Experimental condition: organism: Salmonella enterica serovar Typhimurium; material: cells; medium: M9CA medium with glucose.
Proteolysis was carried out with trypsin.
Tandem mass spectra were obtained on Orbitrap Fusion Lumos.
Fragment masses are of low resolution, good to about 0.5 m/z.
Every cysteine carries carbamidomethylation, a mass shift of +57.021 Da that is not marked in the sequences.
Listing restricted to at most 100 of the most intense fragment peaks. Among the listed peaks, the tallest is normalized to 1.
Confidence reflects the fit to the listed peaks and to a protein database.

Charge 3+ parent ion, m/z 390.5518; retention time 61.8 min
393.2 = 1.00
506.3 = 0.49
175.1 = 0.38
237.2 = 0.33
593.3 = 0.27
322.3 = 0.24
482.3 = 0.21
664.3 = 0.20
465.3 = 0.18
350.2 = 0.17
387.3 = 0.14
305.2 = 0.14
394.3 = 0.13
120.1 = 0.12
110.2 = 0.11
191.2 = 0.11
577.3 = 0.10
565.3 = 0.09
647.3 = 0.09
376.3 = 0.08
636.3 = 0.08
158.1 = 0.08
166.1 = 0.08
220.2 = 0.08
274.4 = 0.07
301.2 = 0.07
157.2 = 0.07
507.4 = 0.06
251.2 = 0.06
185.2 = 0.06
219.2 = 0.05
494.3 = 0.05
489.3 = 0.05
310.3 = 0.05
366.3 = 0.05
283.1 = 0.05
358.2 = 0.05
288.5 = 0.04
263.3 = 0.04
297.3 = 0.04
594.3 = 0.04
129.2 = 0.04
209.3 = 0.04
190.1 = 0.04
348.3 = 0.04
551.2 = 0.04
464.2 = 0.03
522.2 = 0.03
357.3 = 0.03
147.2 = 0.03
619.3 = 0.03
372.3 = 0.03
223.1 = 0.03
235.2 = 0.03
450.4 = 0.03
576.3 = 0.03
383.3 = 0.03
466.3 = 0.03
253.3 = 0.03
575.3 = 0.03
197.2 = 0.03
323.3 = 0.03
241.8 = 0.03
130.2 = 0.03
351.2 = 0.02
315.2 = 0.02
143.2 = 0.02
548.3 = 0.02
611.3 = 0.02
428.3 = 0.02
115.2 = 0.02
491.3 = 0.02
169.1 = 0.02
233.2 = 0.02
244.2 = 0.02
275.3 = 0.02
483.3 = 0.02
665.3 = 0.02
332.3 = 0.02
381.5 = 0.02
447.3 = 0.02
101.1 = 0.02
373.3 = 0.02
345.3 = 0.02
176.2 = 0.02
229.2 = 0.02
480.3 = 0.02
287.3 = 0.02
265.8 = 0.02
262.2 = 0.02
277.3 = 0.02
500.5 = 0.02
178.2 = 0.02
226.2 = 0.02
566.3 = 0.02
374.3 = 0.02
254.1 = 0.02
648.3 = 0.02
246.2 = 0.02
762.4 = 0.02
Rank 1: VHLDQALAFR, 0.99
Error: -1.5 ppm; Residues whose order the peaks leave open: V1-H2, A8-F9
Fragment ions:
m/z 110.2: imm H
m/z 120.1: imm F
m/z 175.1: y1
m/z 237.2: b2
m/z 305.2: y2-NH3
m/z 322.3: y2 or a3
m/z 350.2: b3
m/z 351.2: b3+i
m/z 376.3: y3-NH3
m/z 393.2: y3
m/z 394.3: y3+i
m/z 465.3: b4
m/z 466.3: b4+i
m/z 506.3: y4
m/z 507.4: y4+i
m/z 577.3: y5
m/z 593.3: b5
m/z 594.3: b5+i
m/z 647.3: b6-NH3
m/z 648.3: b6-NH3+i
m/z 664.3: b6
m/z 665.3: b6+i